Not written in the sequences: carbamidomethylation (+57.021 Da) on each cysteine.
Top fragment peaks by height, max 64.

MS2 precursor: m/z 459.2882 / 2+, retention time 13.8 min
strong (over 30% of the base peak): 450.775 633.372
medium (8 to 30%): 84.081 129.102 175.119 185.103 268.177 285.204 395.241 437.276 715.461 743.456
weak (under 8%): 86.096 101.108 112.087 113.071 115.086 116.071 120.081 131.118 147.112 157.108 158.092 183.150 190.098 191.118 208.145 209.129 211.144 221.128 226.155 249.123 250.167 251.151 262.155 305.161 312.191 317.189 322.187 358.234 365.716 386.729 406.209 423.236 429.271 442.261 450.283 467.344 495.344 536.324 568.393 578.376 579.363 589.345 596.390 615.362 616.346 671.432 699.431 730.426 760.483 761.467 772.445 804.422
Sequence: KRPITFR - 99%
PTMs: none
Calculated mass: 916.5607 Da
Precursor error: +1.3 ppm
Protein: Ribosomal protein RPL3 (RPL3, A0A125YQV2)
Protein's organism: Toxoplasma gondii
Order not fixed by the main ion series: none
Explained peaks: 84.081 -> immonium K-NH3 | 86.096 -> immonium L/I | 101.108 -> a1 | 112.087 -> immonium R-NH3 | 120.081 -> immonium F | 157.108 -> y1-H2O | 158.092 -> y1-NH3 | 175.119 -> y1 | 183.150 -> PI-CO internal | 211.144 -> PI internal | 221.128 -> TF-CO internal | 249.123 -> TF internal | 268.177 -> b2-NH3 | 285.204 -> b2 | 305.161 -> y2-NH3 | 312.191 -> PIT internal | 317.189 -> y5++ | 322.187 -> y2 | 386.729 -> y6-NH3++ | 395.241 -> y6++ | 406.209 -> y3-NH3 | 423.236 -> y3 | 450.283 -> prec-H2O++ | 450.775 -> prec-NH3++ | 467.344 -> a4 | 495.344 -> b4 | 536.324 -> y4 | 568.393 -> a5 | 578.376 -> b5-H2O | 579.363 -> b5-NH3 | 596.390 -> b5 | 615.362 -> y5-H2O | 616.346 -> y5-NH3 | 633.372 -> y5 | 715.461 -> a6 | 743.456 -> b6 | 772.445 -> y6-NH3

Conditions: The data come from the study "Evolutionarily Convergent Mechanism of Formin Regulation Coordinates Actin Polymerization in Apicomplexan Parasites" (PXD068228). Species: Toxoplasma gondii ME49. Digestion of the proteins employed trypsin. Instrument = Orbitrap Eclipse.